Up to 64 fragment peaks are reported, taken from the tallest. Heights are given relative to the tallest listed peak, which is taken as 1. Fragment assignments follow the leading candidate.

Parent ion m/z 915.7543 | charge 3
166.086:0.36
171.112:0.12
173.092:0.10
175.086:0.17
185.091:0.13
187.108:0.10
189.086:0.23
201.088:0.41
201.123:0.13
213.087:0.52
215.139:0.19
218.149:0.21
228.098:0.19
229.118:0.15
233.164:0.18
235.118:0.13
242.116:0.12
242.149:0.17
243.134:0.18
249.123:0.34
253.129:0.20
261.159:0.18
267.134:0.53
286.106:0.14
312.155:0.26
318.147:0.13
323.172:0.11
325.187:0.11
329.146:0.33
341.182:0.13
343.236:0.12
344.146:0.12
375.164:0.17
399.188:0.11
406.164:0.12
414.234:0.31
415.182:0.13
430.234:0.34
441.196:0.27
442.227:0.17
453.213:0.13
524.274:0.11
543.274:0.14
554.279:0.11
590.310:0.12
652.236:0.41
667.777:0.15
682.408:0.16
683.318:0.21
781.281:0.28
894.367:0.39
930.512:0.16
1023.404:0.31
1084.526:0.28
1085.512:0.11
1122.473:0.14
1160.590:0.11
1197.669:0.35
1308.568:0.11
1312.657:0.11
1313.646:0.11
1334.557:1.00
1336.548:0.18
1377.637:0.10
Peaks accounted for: 218.149 is y2 +AK, 430.234 is y4 +PD, 652.236 is y5 +C[+119.0041], 781.281 is y6 +E, 894.367 is y7 +L, 1023.404 is y8 +E, 1122.473 is y9 +V, 1334.557 is y11 +PD, 667.777 is y11(2+), 243.134 is b2 +LE, 415.182 is b4 +GD, 1084.526 is b11, 201.123 is y2-NH3, 215.139 is a2, 312.155 is internal VPD, 341.182 is internal GPSV, 344.146 is internal DVE, 399.188 is internal PSVD, 441.196 is internal EVPD, 554.279 is internal PDVEL
Best candidate: LEGDLTGPSVDVEVPDVELEC[+119.0041]PDAK (0.40)
Observed mass: 2744.241 Da

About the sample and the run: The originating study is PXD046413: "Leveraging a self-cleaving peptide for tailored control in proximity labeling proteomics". Sampled organism(s): Homo sapiens. The sample: material: cells; extract: streptavidin pull-down of biotinylated proteins. The proteins were cleaved with trypsin. Analysis was carried out on Q Exactive HF. Multiply charged fragments may be listed at their singly charged m/z, since the data were charge-deconvoluted.